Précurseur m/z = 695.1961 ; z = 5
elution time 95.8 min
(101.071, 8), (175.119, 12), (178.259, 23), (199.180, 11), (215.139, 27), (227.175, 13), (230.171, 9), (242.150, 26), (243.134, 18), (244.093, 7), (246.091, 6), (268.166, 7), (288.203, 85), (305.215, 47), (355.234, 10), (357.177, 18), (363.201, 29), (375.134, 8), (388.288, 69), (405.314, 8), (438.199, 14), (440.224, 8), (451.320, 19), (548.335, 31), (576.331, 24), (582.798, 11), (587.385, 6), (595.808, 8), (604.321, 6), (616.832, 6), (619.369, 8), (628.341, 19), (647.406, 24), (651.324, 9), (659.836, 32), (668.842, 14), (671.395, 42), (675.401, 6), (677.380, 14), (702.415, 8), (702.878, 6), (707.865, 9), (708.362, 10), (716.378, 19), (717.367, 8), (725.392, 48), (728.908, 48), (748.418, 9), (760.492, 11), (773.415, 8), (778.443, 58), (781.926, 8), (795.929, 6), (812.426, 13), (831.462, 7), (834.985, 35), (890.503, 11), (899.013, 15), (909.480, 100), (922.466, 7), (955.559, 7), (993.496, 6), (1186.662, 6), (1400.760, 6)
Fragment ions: immonium Q 101.07; y_1 175.12; LI-CO internal 199.18; a_2 215.14; LI internal 227.18; LQ internal 242.15; b_2 243.13; EN internal 244.09; NM internal 246.09; y_2 288.20; tag ion 305.22; ILQ internal 355.23; b_3 357.18; y_6++ 363.20; ENM internal 375.13; PPQD internal 438.20; DK[TMTpro] internal 548.34; b_7++ 582.80; y_5 628.34; VDK[TMTpro] internal 647.41; b_9-H2O++ 659.84; b_9++ 668.84; y_9++ 671.40; EDK[TMTpro] internal 677.38; y_6-NH3 708.36; b_10-H2O++ 716.38; y_6 725.39; y_10++ 728.91; EDK[TMTpro]A internal 748.42; IVDK[TMTpro] internal 760.49; b_11-NH3++ 773.42; y_11++ 778.44; b_11++ 781.93; y_7 812.43; y_12++ 834.99; y_13-NH3++ 890.50; y_13++ 899.01; y_8 909.48; y_14++ 955.56
Possible identities:
1) IENMEDK[TMTpro]ATLILQIVDK[TMTpro]PSPPQDIR | 0.99
Modified residues: a TMTpro tag on K7 and a TMTpro tag on K17
Monoisotopic mass: 3470.9304 Da
Intensity explained: 76%
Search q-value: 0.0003
Neutral mass: 3470.944 Da

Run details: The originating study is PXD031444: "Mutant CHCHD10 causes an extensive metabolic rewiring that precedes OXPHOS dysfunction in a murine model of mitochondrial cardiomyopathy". organism=Mus musculus. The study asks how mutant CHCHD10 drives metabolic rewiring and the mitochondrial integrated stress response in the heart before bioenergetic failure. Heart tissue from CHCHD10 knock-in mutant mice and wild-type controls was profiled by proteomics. Experimental condition: material: heart. Protein cleavage by trypsin. Fragmentation was carried out by HCD, with Orbitrap Fusion Lumos as the instrument.